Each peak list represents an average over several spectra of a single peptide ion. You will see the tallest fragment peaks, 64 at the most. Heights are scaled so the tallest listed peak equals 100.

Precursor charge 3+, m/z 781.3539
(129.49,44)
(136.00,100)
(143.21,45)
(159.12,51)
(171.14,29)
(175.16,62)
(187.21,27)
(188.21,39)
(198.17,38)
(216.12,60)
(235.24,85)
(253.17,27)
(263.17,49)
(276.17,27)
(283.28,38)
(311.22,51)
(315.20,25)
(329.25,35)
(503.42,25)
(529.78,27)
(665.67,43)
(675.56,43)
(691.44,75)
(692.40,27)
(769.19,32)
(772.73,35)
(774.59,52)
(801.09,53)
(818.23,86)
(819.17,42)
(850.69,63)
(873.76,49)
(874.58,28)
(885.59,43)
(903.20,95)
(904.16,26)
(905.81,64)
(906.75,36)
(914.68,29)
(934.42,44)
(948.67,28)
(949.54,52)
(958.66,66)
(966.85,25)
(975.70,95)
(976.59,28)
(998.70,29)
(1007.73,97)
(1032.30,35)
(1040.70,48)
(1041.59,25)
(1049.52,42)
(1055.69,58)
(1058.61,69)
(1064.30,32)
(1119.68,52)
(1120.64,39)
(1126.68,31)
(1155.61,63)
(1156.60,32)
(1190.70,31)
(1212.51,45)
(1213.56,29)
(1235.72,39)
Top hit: VYFQGISPTHYN[+0.9840]GADWGEGSR
How sure: very strong, 99%
Elemental formula: C105H144N28O34; Matched intensity: 35%; Backbone bonds with an ion: 13 of 20; Residues whose order the peaks leave open: V1-Y2, G5-I6, P8-T9, G13-A14, G17-S20
Assigned peaks: 136.00 -> imm. Y, 159.12 -> imm. W, 175.16 -> y1, 235.24 -> a2, 253.17 -> y5(2+), 263.17 -> b2, 675.56 -> y12(2+), 691.44 -> y6, 692.40 -> y6 13C, 769.19 -> b14(2+), 774.59 -> y14(2+), 818.23 -> y15(2+), 903.20 -> y17(2+), 934.42 -> y9, 966.85 -> y18(2+), 1040.70 -> y19(2+), 1049.52 -> y10, 1212.51 -> y11, 1213.56 -> y11 13C

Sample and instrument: The sample originates from Zea mays. Fragmented using HCD. Fragment masses are of low resolution, good to about 0.5 m/z.